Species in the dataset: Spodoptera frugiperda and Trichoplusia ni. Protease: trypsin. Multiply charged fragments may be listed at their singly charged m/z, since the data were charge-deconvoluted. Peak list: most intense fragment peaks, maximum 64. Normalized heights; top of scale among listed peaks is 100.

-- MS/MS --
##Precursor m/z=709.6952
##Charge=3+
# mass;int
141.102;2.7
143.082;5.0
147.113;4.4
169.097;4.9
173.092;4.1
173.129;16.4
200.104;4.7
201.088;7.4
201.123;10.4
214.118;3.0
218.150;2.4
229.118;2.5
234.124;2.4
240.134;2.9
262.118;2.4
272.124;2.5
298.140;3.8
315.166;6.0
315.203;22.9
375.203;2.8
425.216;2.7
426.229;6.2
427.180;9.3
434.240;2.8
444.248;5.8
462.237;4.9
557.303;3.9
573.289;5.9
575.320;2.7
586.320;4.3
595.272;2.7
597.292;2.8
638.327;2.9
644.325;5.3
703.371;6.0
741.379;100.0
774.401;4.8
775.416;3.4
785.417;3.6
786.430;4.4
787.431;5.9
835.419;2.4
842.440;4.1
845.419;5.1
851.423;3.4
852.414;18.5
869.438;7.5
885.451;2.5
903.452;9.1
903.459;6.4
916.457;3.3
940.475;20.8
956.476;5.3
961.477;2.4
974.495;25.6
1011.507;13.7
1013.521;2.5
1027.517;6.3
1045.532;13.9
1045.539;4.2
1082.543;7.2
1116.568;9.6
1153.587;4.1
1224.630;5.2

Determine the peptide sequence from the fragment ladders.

In neutral form, the 3+ precursor at m/z 709.6952 has a mass of 2126.064 Da.

y ladder from the C-terminus, baseline water + proton = 19.018:
y1 147.113: +128.095 = K
y2 218.150: +71.037 = A
y3 315.203: +97.053 = P
y4 444.248: +129.045 = E
y5 573.289: +129.041 = E
y6 644.325: +71.036 = A
y7 741.379: +97.054 = P
y8 869.438: +128.059 = Q
y9 940.475: +71.037 = A
y10 1011.507: +71.032 = A
y11 1082.543: +71.036 = A
y12 1153.587: +71.044 = A
y13 1224.630: +71.043 = A
Intact peptide (MH+) less the final y ion: 902.44 = a gap, not read here

b fragments, read from the N-terminus, starting with one proton (1.007):
b2 201.123: +200.116 = perhaps L/I + S, or T + V (order unknown)
b3 315.166: +114.043 = N
b4 462.237: +147.071 = F
b5 575.320: +113.083 = L/I
b ion 903.459: +328.139 = a gap, not read here
b ion 974.495: +71.036 = A
b ion 1045.532: +71.037 = A
b ion 1116.568: +71.036 = A

These singly charged ions give only part of the sequence: (200.116 Da)NFL(328.139 Da)AAAAAQPAEEPAK. L stands for leucine or isoleucine, which have the same mass.

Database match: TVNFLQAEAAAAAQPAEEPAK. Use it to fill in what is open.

TV weighs 200.116, for the gap of 200.116.
QAE weighs 328.138, for the gap of 328.139.
Peptide mass: 2126.064 Da (calculated).

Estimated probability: 99%
Fragment ions:
147.113  y1
218.150  y2
315.203  y3
444.248  y4
573.289  y5
644.325  y6
741.379  y7
869.438  y8
940.475  y9
1011.507  y10
1082.543  y11
1153.587  y12
1224.630  y13
1013.521  y20++
201.123  b2
315.166  b3
462.237  b4
575.320  b5
903.459  b8
974.495  b9
1045.532  b10
1116.568  b11
851.423  y8-H2O
852.414  y8-NH3
298.140  b3-NH3
885.451  b8-H2O
956.476  b9-H2O
1027.517  b10-H2O
173.129  a2
434.240  a4
141.102  int. PA-CO
143.082  int. AA
169.097  int. PA
173.092  int. AE-CO
200.104  int. QA
201.088  int. AE
214.118  int. VN
234.124  int. NF-CO
262.118  int. NF
272.124  int. AEA
375.203  int. NFL
427.180  int. PAEE
595.272  int. PAEEPA